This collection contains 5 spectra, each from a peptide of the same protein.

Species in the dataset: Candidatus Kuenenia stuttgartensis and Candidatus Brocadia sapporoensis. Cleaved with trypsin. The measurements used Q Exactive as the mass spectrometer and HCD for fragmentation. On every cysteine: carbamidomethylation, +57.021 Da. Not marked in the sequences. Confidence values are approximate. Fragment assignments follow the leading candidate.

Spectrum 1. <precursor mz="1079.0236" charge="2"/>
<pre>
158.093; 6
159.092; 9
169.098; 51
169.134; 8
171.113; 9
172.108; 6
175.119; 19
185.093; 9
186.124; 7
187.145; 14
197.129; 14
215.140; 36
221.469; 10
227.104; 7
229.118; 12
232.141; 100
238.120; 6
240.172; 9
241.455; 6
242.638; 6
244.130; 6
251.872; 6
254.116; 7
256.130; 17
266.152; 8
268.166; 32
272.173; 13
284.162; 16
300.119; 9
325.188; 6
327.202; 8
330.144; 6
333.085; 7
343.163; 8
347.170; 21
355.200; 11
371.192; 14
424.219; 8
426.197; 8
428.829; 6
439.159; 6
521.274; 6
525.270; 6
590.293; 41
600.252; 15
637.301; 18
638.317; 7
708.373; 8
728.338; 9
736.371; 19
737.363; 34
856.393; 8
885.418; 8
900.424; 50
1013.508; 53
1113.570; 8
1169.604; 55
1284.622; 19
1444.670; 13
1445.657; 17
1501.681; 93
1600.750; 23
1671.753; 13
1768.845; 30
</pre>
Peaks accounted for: 175.12 (y1); 232.14 (y2); 347.17 (y3); 590.29 (y6); 737.36 (y7); 900.42 (y8); 1013.51 (y9); 1169.60 (y11); 1284.62 (y12); 1444.67 (y13); 1501.68 (y14); 1600.75 (y15); 1768.85 (y17); 215.14 (b2); 158.09 (y1-NH3); 330.14 (y3-NH3); 197.13 (b2-H2O); 284.16 (b3-H2O); 371.19 (b4-H2O); 187.15 (a2); 169.10 (int. PA); 171.11 (int. AV); 185.09 (int. SP); 238.12 (int. SPA-H2O); 244.13 (int. GSV); 256.13 (int. SPA); 268.17 (int. PAV); 325.19 (int. PAVG); 343.16 (int. SSPA); 355.20 (int. SPAV)
Proposed peptides:
- ITSSPAVGCDGVIYFGSVDGR, very high, 99%

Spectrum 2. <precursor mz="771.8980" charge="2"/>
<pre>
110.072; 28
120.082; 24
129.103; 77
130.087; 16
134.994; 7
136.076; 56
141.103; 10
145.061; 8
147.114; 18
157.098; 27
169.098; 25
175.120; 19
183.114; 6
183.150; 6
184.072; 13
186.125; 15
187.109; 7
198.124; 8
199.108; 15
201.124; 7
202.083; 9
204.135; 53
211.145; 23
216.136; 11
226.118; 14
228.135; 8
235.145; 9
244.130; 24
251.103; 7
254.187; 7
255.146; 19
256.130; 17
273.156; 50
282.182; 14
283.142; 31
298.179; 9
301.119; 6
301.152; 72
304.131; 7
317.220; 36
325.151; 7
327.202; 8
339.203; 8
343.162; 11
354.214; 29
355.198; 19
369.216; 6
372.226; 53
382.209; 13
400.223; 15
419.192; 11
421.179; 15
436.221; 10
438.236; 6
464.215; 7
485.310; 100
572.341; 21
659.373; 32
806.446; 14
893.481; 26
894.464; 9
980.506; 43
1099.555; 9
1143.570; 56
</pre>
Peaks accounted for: 147.11 (y1); 204.14 (y2); 317.22 (y3); 485.31 (y5); 572.34 (y6); 659.37 (y7); 806.45 (y8); 893.48 (y9); 980.51 (y10); 1143.57 (y11); 157.10 (b2); 244.13 (b3); 301.15 (b4); 400.22 (b5); 130.09 (y1-NH3); 186.13 (y2-H2O); 187.11 (y2-NH3); 438.24 (y9-H2O++); 226.12 (b3-H2O); 283.14 (b4-H2O); 382.21 (b5-H2O); 129.10 (a2); 216.14 (a3); 273.16 (a4); 372.23 (a5); 141.10 (int. PA-CO); 145.06 (int. GS); 169.10 (int. PA); 184.07 (int. GSG-H2O); 202.08 (int. GSG); 251.10 (int. YS); 256.13 (int. SPA); 282.18 (int. PAI); 339.20 (int. PAIG); 343.16 (int. SSPA); 369.22 (int. SPAI); 419.19 (int. FSSP); 120.08 (Imm-F); 136.08 (Imm-Y)
Proposed peptides:
- VGSGVYSSFSSPAIGK, very high, 99%

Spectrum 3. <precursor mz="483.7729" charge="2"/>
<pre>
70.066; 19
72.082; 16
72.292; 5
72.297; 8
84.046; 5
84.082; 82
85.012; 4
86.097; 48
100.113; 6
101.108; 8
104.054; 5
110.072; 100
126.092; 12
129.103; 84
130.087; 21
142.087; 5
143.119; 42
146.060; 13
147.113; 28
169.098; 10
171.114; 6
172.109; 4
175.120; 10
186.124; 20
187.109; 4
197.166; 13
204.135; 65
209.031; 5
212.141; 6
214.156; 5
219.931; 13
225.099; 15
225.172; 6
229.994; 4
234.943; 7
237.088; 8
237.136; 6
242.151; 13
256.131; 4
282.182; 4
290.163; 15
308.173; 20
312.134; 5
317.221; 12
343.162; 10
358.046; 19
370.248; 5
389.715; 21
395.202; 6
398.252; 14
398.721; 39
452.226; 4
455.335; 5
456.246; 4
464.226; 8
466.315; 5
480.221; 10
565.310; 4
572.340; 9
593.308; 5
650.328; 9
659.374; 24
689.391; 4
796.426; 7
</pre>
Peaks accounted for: 147.11 (y1); 204.14 (y2); 317.22 (y3); 572.34 (y6); 659.37 (y7); 398.72 (y8++); 171.11 (b2); 308.17 (b3); 395.20 (b4); 650.33 (b7); 129.10 (y1-H2O); 130.09 (y1-NH3); 186.12 (y2-H2O); 187.11 (y2-NH3); 370.25 (y4-H2O); 389.72 (y8-H2O++); 290.16 (b3-H2O); 464.23 (b5-H2O); 143.12 (a2); 169.10 (int. PA); 225.10 (int. HS); 237.14 (int. VH); 242.15 (int. AIG); 256.13 (int. SPA); 282.18 (int. PAI); 312.13 (int. HSS); 343.16 (int. SSPA); 70.07 (Imm-P); 72.08 (Imm-V); 84.08 (Imm-K-NH3); 86.10 (Imm-L/I); 101.11 (Imm-K); 110.07 (Imm-H)
Proposed peptides:
- AVHSSPAIGK, very high, 99%

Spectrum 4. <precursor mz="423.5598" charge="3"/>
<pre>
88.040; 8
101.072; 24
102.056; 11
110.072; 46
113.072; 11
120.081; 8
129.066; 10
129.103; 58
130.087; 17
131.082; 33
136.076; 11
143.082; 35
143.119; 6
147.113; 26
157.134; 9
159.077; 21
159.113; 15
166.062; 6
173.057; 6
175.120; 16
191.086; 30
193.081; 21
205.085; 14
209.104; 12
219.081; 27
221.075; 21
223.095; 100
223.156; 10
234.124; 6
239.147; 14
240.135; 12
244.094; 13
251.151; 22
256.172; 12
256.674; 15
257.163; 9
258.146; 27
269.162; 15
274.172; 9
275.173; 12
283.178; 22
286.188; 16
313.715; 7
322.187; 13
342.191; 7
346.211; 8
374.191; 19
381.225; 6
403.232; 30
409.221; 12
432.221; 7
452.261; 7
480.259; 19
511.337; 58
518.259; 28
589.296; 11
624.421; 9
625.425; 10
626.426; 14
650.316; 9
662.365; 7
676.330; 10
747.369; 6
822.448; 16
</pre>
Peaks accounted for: 147.11 (y1); 275.17 (y2); 346.21 (y3); 403.23 (y4); 518.26 (y5); 589.30 (y6); 676.33 (y7); 159.08 (b2); 409.22 (b4); 480.26 (b5); 129.10 (y1-H2O); 130.09 (y1-NH3); 257.16 (y2-H2O); 258.15 (y2-NH3); 662.37 (b7-H2O); 131.08 (a2); 381.23 (a4); 452.26 (a5); 244.09 (int. ADG); 322.19 (int. LHA); 88.04 (Imm-D); 101.07 (Imm-Q); 110.07 (Imm-H)
Proposed peptides:
- GTLHAISADGAQK, very high, 99%

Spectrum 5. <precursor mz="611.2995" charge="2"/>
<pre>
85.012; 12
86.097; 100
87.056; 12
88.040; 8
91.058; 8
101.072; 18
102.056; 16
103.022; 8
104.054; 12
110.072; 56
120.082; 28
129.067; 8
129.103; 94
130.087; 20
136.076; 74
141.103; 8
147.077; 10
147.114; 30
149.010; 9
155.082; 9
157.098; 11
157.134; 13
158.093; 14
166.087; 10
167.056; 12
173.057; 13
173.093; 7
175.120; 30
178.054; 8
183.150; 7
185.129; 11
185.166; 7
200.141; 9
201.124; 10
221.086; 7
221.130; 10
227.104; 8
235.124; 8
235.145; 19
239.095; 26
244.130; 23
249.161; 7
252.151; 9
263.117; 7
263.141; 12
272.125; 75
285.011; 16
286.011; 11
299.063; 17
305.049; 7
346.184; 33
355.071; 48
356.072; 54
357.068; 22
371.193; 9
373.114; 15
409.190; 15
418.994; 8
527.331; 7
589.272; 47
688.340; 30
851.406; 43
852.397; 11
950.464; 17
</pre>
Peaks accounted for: 175.12 (y1); 346.18 (y3); 589.27 (y6); 688.34 (y7); 851.41 (y8); 950.46 (y9); 173.06 (b2); 272.13 (b3); 371.19 (b4); 158.09 (y1-NH3); 88.04 (a1); 244.13 (a3); 87.06 (Imm-N); 136.08 (Imm-Y)
Proposed peptides:
- DGVVYVGADNGR, very high, 99%

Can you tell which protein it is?
Cell surface protein (yxaL_3, A0A2C9CHV5, Kuenenia stuttgartiensis).

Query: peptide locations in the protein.
ITSSPAVGCDGVIYFGSVDGR (68-88), GTLHAISADGAQK (206-218), VGSGVYSSFSSPAIGK (223-238), DGVVYVGADNGR (239-250), AVHSSPAIGK (269-278).

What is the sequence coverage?
Sequence coverage is 19% (72 of 388 residues).